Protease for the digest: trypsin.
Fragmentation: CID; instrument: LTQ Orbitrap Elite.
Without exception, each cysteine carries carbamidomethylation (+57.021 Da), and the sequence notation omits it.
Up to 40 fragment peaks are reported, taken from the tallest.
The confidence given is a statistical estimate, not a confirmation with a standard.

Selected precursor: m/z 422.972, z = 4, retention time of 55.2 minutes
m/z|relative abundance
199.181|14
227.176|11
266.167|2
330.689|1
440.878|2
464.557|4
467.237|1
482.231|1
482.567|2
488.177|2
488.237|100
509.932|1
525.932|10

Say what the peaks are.
y4++ at 266.167; y5++ +E at 330.689; y8++ +ASD at 467.237; y11+++ +SHY at 440.878; y12+++ +A at 464.557; y13+++ +A at 488.237; y14+++ +L at 525.932; b2 +LL at 227.176; a2 at 199.181

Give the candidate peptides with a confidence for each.
1) LLAASHYASDEVREK | 0.99

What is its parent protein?
Spectrin alpha chain, non-erythrocytic 1 (Sptan1, P16546), residues 427 to 441.

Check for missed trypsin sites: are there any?
Yes, 1; the enzyme did not cut after R13.

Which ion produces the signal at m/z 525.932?
Assignment for m/z 525.932: y14+++, i.e. the last 14 residues (LAASHYASDEVREK), charge 3+.